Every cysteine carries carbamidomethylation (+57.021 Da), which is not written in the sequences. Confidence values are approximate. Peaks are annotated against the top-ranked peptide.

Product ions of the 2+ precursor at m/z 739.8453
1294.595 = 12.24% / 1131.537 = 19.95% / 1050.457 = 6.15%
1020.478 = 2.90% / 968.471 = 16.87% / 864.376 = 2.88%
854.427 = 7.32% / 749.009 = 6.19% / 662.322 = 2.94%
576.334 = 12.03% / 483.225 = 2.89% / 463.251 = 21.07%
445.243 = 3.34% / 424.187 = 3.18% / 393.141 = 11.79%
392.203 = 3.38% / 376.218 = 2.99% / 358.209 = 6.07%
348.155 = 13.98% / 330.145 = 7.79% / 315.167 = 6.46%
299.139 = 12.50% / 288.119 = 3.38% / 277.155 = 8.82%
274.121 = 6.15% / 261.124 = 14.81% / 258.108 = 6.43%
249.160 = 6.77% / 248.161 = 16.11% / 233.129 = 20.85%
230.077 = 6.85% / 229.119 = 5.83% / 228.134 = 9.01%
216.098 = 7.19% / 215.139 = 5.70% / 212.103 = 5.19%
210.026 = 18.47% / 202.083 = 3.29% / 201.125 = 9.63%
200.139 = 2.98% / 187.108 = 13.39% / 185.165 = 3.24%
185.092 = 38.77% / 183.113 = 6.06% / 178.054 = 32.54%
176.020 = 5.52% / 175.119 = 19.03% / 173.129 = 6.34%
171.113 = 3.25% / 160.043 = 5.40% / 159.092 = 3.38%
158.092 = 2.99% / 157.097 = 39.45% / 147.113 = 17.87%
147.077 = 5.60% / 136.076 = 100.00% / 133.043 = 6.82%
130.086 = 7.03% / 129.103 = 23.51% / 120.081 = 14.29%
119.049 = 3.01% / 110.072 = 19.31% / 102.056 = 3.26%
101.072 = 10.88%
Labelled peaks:
101.072,imm(Q)
129.103,y1-H2O+
130.086,y1-NH3+
136.076,imm(Y)
147.113,y1+
157.097,a2+
173.129,internal LS-CO
183.113,internal LS-H2O
185.092,b2+
201.125,internal LS
202.083,internal ND-CO
216.098,internal SQ
230.077,internal ND
233.129,internal PY-CO
248.161,y2+
249.160,internal YL-CO
261.124,internal PY
277.155,internal YL
330.145,b3-H2O+
348.155,b3+
358.209,y3-H2O+
376.218,y3+
393.141,internal YND
424.187,internal PYY
445.243,y4-H2O+
463.251,y4+
576.334,y5+
854.427,y7+
968.471,y8+
1131.537,y9+
1294.595,y10+
Candidates:
1. SPYYNDYLSQTK | almost certain, 99%
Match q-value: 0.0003 | Measured neutral mass: 1477.676 Da | Order taken from the database: S1-P2, D6-Y7

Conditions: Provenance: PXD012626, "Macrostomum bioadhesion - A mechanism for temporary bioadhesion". The origin of the sample is Macrostomum lignano. Conditions of this sample: strain: DV1; material: tail tissue; extract: deglycosylated. Protein digestion was performed with trypsin. Tandem mass spectra were obtained on Q Exactive by means of HCD fragmentation.